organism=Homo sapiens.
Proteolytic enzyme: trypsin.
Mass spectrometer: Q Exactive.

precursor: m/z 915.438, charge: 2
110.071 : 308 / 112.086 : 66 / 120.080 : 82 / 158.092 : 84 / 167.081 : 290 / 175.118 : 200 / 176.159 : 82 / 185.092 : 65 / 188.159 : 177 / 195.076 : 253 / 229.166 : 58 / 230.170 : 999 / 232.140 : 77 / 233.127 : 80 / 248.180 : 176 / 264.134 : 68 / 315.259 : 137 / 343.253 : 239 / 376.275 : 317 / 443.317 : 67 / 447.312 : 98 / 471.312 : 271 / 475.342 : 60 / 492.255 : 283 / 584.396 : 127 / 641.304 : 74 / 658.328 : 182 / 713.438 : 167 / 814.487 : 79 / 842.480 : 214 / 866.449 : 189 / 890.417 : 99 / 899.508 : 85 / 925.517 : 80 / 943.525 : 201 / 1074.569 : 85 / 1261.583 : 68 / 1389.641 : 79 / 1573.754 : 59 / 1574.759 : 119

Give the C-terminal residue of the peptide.
R, that is, arginine.

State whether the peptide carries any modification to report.
Yes. Mods: a TMT 6/10/11-plex tag on the N-terminus and phosphorylation on S9.

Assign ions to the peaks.
imm R-NH3 112.09, y1-NH3 158.09, y1 175.12, cleaved tag 230.17, y2 232.14, a1 315.26, b1 343.25, a2 443.32, b2 471.31, y4 492.26, b3 584.40, y6-H3PO4 658.33, b4 713.44, a5 814.49, b5 842.48, precursor-H3PO4^2+ 866.45, y8-H3PO4 890.42, b6-H2O 925.52, b6 943.53, b7 1074.57, y11-H3PO4 1261.58, y12-H3PO4 1389.64

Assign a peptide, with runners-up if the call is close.
(+229.16)-LQLEETMPS(+79.97)PYGR, 0.99